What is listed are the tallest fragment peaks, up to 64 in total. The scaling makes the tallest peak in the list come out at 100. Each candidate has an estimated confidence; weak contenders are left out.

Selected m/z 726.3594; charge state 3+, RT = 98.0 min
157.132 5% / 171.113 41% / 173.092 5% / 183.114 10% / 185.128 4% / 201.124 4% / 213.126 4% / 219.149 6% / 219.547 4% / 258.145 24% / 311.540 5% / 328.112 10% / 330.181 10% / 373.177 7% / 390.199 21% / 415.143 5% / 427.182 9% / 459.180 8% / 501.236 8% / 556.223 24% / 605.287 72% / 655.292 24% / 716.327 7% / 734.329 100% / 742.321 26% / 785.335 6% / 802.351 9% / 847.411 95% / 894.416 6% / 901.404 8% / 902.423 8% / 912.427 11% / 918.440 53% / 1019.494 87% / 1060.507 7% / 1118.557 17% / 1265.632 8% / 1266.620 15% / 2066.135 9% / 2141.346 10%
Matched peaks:
y3 +NEK 390.199
y5 +SQ 605.287
y6 +E 734.329
y7 +L 847.411
y8 +A 918.440
y9 +T 1019.494
y10 +V 1118.557
y11 +F 1265.632
y19^2+ 1060.507
b2 +GI 171.113
b3 +S 258.145
b9 912.427
y3-17 373.177
y4-17 501.236
y6-18 716.327
b9-18 894.416
AL-28 internal 157.132
TA internal 173.092
IS-18 internal 183.114
AL internal 185.128
IS internal 201.124
PDD internal 328.112
SPDD internal 415.143
PDDV internal 427.182
ESQN internal 459.180
PDDVE internal 556.223
PDDVEV internal 655.292
Suggested sequence: GISPDDVEVFVTALESQNEK 0.99
Molecular formula: C94H149N23O36
Monoisotopic mass: 2176.0536 Da
Precursor mass error: +1.3 ppm
Bond coverage: 11 of 19
Neutral mass: 2176.056 Da
Order taken from the database: P4-V9, S16-Q17, N18-K20

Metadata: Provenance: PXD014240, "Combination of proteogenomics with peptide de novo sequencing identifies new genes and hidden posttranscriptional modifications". The sample is from Sordaria macrospora. Digestion: trypsin.